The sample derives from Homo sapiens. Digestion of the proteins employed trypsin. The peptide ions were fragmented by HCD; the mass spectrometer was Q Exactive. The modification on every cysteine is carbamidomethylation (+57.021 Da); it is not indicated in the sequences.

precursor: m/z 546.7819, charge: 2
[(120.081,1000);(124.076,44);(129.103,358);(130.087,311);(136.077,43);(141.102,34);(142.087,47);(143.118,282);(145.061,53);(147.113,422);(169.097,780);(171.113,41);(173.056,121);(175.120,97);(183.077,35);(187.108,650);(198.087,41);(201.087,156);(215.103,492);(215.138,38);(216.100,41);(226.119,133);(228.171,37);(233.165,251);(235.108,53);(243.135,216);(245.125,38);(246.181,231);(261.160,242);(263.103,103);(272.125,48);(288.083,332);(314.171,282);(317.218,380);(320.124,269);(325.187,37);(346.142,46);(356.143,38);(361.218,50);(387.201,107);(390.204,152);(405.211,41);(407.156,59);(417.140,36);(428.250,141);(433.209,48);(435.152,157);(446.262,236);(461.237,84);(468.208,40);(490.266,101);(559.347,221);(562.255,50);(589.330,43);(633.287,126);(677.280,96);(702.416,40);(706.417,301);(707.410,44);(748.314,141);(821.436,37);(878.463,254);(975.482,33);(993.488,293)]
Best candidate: VDGDFLEAVK
Chance of being right: 0.99
Other candidates: none
Modified residues: none
Formula: C49H77N11O17
Precursor mass error: -0.6 ppm
Share of listed intensity explained: 77%
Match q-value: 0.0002
From protein: Inhibin beta B chain (INHBB, P09529)
Order taken from the database: none
Assigned peaks: 147.113 (y1); 246.181 (y2); 317.218 (y3); 446.262 (y4); 559.347 (y5); 706.417 (y6); 821.436 (y7); 878.463 (y8); 993.488 (y9); 215.103 (b2); 272.125 (b3); 129.103 (y1-18); 130.087 (y1-17); 428.250 (y4-18); 975.482 (y9-18); 187.108 (a2); 143.118 (internal AV-28); 145.061 (internal DG-28); 171.113 (internal AV); 173.056 (internal DG); 183.077 (internal EA-18); 201.087 (internal EA); 215.138 (internal LE-28); 233.165 (internal FL-28); 235.108 (internal DF-28); 243.135 (internal LE); 261.160 (internal FL); 263.103 (internal DF); 288.083 (internal DGD); 314.171 (internal LEA); 320.124 (internal GDF); 390.204 (internal FLE); 433.209 (internal GDFL); 435.152 (internal DGDF); 461.237 (internal FLEA); 120.081 (imm F)
Probably co-isolated: KVPQVSTPTLVEVSR (3+), giving 175.120 (y1); 228.171 (b2); 361.218 (y3); 490.266 (y4); 589.330 (y5); 702.416 (y6)